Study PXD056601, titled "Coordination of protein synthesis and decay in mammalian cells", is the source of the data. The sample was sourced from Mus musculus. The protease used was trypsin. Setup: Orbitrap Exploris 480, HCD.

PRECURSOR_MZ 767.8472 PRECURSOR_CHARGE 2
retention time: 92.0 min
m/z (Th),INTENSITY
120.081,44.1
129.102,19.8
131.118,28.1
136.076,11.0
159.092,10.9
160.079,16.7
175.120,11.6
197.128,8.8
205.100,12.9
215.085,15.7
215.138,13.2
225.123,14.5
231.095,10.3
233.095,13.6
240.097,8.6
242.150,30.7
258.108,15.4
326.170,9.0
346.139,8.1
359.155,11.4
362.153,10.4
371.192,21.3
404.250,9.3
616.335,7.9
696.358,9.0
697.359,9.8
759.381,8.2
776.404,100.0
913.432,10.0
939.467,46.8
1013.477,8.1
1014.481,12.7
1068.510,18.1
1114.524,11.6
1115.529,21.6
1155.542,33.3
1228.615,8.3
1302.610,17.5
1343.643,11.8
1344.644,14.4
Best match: MTFSEYPYNNLR
Confidence: probable
Calculated monoisotopic mass: 1533.6922 Da; Precursor error: -8.1 ppm; Intensity explained: 49%; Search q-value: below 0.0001; Taxon: Mus musculus; Measured neutral mass: 1533.680 Da; Order not fixed by the main ion series: M1-T2, P7-L11
Assignments:
175.12 → y1
776.40 → y6
939.47 → y7
1068.51 → y8
1155.54 → y9
1302.61 → y10
233.10 → b2
759.38 → y6-NH3
215.09 → b2-H2O
362.15 → b3-H2O
205.10 → a2
120.08 → imm. F
136.08 → imm. Y
Likely also present: IQEITEQLDITTSEYEKEK (3+, m/z 766.38): b2 242.15, b3 371.19, y3 404.25, y5 696.36, y8 1013.48, y9 1114.52